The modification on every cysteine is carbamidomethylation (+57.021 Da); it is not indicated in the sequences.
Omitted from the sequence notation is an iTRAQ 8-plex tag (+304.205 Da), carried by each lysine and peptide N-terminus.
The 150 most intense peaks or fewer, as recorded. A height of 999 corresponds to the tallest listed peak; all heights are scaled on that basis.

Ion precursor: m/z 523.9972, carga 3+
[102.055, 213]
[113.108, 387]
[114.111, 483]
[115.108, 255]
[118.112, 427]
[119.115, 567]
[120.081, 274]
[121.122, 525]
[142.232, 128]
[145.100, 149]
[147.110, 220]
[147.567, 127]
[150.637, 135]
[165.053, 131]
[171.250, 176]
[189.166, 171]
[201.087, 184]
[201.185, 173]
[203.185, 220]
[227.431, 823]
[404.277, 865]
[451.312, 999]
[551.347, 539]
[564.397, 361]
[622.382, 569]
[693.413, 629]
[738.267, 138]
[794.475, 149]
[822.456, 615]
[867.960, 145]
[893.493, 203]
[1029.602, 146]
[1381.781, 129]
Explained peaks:
451.312: y1
564.397: y2
404.277: b1
551.347: b2
622.382: b3
693.413: b4
822.456: b5
893.493: b6
201.087: AE internal
102.055: E immonium
113.108: reporter ion
114.111: reporter ion
115.108: reporter ion
118.112: reporter ion
119.115: reporter ion
121.122: reporter ion
Rank 1: VFAAEALLK (secure, 99%)
Monoisotopic mass: 1568.9751 Da
Precursor error: -3.4 ppm
Share of listed intensity explained: 70%
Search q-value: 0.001
Neutral mass: 1568.970 Da
Order not fixed by the main ion series: none

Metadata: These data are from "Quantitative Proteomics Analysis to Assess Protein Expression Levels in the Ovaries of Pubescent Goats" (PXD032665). The sample originates from Capra hircus. The sample: strain: Anhui white goat; material: ovary; itraq mix: prepubertal and pubertal ovaries. Proteolysis was carried out with trypsin. Acquisition was done on Q Exactive HF.